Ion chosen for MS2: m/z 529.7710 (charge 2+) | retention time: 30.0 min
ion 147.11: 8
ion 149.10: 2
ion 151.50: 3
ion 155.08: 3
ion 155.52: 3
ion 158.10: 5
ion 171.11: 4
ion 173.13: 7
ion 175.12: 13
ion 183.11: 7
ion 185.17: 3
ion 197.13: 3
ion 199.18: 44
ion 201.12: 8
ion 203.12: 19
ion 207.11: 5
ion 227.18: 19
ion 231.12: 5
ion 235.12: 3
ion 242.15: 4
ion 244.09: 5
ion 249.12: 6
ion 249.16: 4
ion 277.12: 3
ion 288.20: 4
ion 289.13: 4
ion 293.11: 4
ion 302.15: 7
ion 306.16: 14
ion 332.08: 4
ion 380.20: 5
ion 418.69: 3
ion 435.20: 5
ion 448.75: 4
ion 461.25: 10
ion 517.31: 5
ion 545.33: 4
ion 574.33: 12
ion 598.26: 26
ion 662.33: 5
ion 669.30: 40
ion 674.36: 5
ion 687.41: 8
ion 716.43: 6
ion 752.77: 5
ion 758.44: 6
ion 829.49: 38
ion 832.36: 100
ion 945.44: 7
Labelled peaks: {"y1": 175.12, "y2": 306.16, "y3": 435.20, "y4": 598.26, "y5": 669.30, "y6": 832.36, "y7": 945.44, "b2": 227.18, "y2-17": 289.13, "a2": 199.18, "int YE": 293.11}
Putative peptide: LLYAYEMR
Confidence: 99%
Mods: none | Theoretical neutral mass: 1057.5267 Da | Mass error: +0.7 ppm | Matched intensity: 54% | Bond coverage: 7 of 7 | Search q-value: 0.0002

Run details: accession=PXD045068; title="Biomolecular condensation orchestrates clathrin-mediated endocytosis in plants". Sample source (organism): Arabidopsis thaliana. Conditions of this sample: strain: PSB-D; material: cell suspension culture. The proteins underwent trypsin digestion. Acquired on Q Exactive.